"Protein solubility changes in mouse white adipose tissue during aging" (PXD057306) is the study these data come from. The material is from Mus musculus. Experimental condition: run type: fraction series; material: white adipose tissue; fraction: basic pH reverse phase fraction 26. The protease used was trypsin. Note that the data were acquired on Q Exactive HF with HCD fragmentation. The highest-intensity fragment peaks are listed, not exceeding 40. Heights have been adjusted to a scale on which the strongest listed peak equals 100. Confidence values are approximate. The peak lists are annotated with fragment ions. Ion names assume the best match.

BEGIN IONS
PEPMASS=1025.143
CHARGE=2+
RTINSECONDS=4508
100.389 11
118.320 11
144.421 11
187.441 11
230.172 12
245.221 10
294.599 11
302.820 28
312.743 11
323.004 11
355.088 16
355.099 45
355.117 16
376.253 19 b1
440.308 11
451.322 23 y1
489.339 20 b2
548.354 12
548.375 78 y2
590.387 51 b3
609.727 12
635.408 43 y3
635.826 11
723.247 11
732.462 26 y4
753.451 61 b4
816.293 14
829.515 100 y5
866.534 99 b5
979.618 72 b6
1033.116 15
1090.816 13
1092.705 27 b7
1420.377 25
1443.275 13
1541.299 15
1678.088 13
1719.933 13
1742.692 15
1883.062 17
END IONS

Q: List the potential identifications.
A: (+304.21)-ALTYLLLQPPSPK(+304.21)
Confidence: confident, 99%
Next best: none

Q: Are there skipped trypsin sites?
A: Count: 0.